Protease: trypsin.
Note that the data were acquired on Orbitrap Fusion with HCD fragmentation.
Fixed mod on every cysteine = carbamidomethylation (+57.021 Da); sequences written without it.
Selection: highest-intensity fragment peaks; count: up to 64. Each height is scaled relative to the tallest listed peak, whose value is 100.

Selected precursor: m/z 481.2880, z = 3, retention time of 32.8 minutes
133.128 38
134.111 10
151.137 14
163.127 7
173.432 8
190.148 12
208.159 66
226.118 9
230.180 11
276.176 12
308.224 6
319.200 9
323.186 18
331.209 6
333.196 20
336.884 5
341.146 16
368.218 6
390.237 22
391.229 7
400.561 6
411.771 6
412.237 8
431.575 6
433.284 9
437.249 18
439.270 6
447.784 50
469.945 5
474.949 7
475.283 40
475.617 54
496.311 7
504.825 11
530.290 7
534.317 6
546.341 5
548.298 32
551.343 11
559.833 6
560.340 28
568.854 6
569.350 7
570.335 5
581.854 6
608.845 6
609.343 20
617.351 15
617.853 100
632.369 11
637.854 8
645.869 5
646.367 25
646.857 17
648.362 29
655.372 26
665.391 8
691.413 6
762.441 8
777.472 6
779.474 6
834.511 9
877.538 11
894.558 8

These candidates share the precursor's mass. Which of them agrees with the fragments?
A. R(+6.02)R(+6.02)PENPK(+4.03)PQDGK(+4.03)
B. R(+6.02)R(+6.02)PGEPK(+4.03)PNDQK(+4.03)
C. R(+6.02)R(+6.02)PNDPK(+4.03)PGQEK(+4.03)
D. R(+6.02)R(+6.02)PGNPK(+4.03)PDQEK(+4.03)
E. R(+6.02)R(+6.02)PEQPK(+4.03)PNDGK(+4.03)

A, namely R(+6.02)R(+6.02)PENPK(+4.03)PQDGK(+4.03). Matched ions (b and y): 17 for A, 3 for B, 4 for C, 5 for D and 9 for E.

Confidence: high, 99%
Assigned peaks:
mz,ion
617.853,b_10^2+
208.159,y_2
475.617,prec-NH3^3+
447.784,b_7^2+
475.283,prec-H2O^3+
133.128,y_1-H2O
548.298,y_5
648.362,b_5-NH3
560.340,b_9^2+
646.367,b_11^2+
609.343,b_10-NH3^2+
333.196,b_5^2+
437.249,y_8-H2O^2+
323.186,y_3
341.146,int(PEN)
151.137,y_1
276.176,b_4^2+
190.148,y_2-H2O
877.538,b_7-NH3
551.343,b_4
230.180,int(PK(+4.03))
134.111,y_1-NH3
226.118,int(PQ)
665.391,b_5
762.441,b_6
637.854,b_11-NH3^2+
894.558,b_7
530.290,y_5-H2O
496.311,b_8^2+
163.127,b_2^2+
534.317,b_4-NH3
608.845,b_10-H2O^2+
308.224,b_2-NH3
777.472,y_7
439.270,b_7-NH3^2+